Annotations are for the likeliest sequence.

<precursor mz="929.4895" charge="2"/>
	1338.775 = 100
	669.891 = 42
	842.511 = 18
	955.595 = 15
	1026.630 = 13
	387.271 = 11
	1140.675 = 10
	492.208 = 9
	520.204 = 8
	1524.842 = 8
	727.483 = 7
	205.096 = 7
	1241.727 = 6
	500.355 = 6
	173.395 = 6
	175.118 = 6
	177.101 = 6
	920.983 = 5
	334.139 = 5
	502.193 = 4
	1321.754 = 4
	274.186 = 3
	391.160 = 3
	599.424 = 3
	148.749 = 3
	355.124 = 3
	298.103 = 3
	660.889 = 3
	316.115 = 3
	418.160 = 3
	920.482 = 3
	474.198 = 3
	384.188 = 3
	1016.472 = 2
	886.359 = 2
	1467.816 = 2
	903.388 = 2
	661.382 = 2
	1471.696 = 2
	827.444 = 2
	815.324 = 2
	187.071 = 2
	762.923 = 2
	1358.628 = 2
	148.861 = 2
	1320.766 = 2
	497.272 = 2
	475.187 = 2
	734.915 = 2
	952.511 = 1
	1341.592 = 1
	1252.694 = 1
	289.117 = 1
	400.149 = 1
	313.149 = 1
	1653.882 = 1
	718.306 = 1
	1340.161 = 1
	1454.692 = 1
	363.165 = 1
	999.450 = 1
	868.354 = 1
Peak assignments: 175.118 y1+ | 274.186 y2+ | 387.271 y3+ | 500.355 y4+ | 599.424 y5+ | 727.483 y6+ | 842.511 y7+ | 955.595 y8+ | 1026.630 y9+ | 1140.675 y10+ | 1241.727 y11+ | 1338.775 y12+ | 669.891 y12++ | 1467.816 y13+ | 1524.842 y14+ | 762.923 y14++ | 1653.882 y15+ | 827.444 y15++ | 205.096 b2+ | 334.139 b3+ | 391.160 b4+ | 520.204 b5+ | 718.306 b7+ | 903.388 b9+ | 1016.472 b10+ | 1358.628 b13+ | 1471.696 b14+ | 1320.766 y12-H2O+ | 1321.754 y12-NH3+ | 660.889 y12-H2O++ | 661.382 y12-NH3++ | 502.193 b5-H2O+ | 815.324 b8-NH3+ | 886.359 b9-NH3+ | 999.450 b10-NH3+ | 1341.592 b13-NH3+ | 1454.692 b14-NH3+ | 177.101 a2+ | 363.165 a4+ | 492.208 a5+ | 920.482 p-H2O++ | 920.983 p-NH3++ | 187.071 internal EG | 298.103 internal EGE-H2O | 313.149 internal PTN | 316.115 internal EGE | 384.188 internal PTNA | 497.272 internal PTNAI
Best hit: GFEGEPTNAIDQVILVR (prob. 99%)
Mods: none; Calculated monoisotopic mass: 1856.9632 Da; Precursor mass error: +0.7 ppm; Intensity explained: 92%; Bonds covered: 15 of 16; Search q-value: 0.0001; Taxon: Ferrimicrobium acidiphilum; Measured neutral mass: 1856.964 Da; Order not fixed by the main ion series: G1-F2

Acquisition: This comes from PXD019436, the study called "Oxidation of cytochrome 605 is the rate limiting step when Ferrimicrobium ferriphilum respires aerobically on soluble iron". The analysed material came from Ferrimicrobium acidiphilum DSM 19497. Peptides were produced with trypsin as the protease. The fragmentation method was HCD, and the measurements were made on Orbitrap Fusion.